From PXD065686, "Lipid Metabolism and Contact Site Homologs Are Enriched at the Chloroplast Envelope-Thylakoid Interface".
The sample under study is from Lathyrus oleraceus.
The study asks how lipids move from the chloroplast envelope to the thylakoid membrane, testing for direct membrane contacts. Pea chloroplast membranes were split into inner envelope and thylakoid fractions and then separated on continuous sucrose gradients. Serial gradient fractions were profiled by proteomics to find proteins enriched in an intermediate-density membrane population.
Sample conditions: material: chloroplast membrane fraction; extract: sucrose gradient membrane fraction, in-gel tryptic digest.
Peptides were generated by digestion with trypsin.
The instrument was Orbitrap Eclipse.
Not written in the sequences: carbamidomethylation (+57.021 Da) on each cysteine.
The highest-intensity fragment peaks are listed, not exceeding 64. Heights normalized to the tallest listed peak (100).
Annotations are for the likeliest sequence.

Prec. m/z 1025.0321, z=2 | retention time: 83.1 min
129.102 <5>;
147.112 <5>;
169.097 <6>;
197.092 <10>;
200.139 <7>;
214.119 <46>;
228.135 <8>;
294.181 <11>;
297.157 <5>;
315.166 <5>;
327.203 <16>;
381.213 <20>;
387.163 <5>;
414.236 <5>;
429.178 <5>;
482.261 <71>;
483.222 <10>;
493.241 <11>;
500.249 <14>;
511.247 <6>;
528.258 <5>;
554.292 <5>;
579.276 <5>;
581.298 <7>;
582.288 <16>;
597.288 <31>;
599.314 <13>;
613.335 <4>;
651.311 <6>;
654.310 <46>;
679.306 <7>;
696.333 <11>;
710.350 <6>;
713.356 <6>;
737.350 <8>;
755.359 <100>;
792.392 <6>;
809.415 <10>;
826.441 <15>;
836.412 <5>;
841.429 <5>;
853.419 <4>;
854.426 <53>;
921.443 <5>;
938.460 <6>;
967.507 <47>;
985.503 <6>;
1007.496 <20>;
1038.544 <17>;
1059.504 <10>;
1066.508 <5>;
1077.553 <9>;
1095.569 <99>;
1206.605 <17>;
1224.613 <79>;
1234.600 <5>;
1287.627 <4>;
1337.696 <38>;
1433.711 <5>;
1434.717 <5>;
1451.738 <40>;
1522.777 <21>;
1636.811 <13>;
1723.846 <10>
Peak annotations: 147.112 (y1) | 294.181 (y2) | 381.213 (y3) | 482.261 (y4) | 214.119 (b2) | 327.203 (b3) | 414.236 (b4) | 599.314 (b6) | 713.356 (b7) | 826.441 (b8) | 129.102 (y1-H2O) | 579.276 (y5-NH3) | 737.350 (y7-NH3) | 836.412 (y8-NH3) | 1077.553 (y11-NH3) | 1206.605 (y12-NH3) | 853.419 (y17-NH3++) | 197.092 (b2-NH3) | 511.247 (b5-NH3) | 581.298 (b6-H2O) | 582.288 (b6-NH3) | 696.333 (b7-NH3) | 809.415 (b8-NH3) | 938.460 (b9-NH3) | 1066.508 (b11-NH3) | 297.157 (NLS-H2O internal) | 315.166 (NLS internal) | 387.163 (SNAN internal)
Possible sequences:
1. VNLSNANLEGALVTGNTSFK	confident
Modifications: none; Chemical formula: C88H145N25O31; Theoretical neutral mass: 2048.0538 Da; Precursor mass error: -2.0 ppm; Intensity explained: 31%; Backbone bonds with an ion: 10 of 19; Protein match: Thylakoid lumenal 15 kDa protein 1, chloroplastic (KIW84_053625, A0A9D4WT81); Protein's organism: Pisum sativum; Precursor neutral mass: 2048.050 Da